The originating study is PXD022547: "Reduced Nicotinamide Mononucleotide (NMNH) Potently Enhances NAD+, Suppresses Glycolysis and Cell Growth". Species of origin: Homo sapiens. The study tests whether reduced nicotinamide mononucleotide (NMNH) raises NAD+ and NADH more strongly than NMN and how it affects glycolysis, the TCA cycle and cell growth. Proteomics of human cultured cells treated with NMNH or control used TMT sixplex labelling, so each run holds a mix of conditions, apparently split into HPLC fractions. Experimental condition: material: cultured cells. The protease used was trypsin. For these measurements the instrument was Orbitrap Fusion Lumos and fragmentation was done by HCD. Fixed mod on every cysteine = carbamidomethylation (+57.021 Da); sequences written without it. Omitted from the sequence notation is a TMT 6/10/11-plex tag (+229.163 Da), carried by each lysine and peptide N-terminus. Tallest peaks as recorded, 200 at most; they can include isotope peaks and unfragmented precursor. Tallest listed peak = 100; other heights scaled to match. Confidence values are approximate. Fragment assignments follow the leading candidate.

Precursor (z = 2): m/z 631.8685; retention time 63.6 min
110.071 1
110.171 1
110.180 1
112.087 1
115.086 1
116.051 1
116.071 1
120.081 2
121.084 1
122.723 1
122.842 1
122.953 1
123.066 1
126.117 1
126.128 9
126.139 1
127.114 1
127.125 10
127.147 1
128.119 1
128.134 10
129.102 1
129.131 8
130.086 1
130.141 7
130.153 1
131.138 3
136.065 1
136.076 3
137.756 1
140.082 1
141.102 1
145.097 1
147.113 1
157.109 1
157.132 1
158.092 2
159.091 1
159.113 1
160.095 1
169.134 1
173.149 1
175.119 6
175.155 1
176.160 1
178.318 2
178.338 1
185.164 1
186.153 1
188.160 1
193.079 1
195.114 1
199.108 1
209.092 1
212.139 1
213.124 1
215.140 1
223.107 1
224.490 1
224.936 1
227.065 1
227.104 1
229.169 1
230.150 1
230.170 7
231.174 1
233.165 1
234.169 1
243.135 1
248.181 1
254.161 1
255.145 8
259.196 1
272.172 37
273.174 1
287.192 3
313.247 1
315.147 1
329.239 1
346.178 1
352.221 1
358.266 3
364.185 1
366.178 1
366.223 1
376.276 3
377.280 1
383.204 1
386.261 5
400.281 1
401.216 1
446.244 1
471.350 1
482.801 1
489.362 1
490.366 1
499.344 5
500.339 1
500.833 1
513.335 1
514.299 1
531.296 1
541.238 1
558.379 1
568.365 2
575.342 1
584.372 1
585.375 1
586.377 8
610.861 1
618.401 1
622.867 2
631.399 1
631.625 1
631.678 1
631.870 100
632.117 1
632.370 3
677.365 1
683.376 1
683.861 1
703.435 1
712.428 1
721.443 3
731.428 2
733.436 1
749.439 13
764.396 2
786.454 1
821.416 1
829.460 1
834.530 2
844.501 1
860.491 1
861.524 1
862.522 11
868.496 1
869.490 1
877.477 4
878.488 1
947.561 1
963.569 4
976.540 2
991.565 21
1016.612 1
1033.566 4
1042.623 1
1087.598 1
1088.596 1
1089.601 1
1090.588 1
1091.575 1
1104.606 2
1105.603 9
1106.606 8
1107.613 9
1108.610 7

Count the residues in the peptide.
9 residues.

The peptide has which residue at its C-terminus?
R, arginine.

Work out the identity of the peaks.
- 175.119: y1
- 272.172: y2
- 401.216: y3
- 514.299: y4
- 677.365: y5
- 764.396: y6
- 877.477: y7
- 976.540: y8
- 287.192: b1
- 386.261: b2
- 499.344: b3
- 586.377: b4
- 749.439: b5
- 862.522: b6
- 991.565: b7
- 157.109: y1-H2O
- 158.092: y1-NH3
- 254.161: y2-H2O
- 255.145: y2-NH3
- 383.204: y3-H2O
- 568.365: b4-H2O
- 731.428: b5-H2O
- 259.196: a1
- 358.266: a2
- 471.350: a3
- 558.379: a4
- 721.443: a5
- 834.530: a6
- 963.569: a7
- 622.867: precursor-H2O^2
- 631.870: precursor^2
- 199.108: int(EP-CO)
- 209.092: int(EP-H2O)
- 215.140: int(LE-CO)
- 227.104: int(EP)
- 243.135: int(LE)
- 346.178: int(LSY-H2O)
- 364.185: int(LSY)
- 112.087: R-NH3 immonium
- 136.076: Y immonium
- 230.170: tag ion
- 126.117: tag reporter
- 126.128: tag reporter
- 127.125: tag reporter
- 128.134: tag reporter
- 129.131: tag reporter
- 130.141: tag reporter
- 131.138: tag reporter
- 231.174: tag ion M+1
- 273.174: y2 M+1
- 632.370: precursor^2 M+1
- 878.488: y7 M+1

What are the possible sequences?
1. GVLSYLEPR	0.99

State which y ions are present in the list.
y1, y2, y3, y4, y5, y6, y7 and y8.

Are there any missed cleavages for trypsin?
None present.

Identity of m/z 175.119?
The ion y1 accounts for m/z 175.119: the last residue (R), charge 1+.

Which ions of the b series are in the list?
b1, b2, b3, b4, b5, b6 and b7.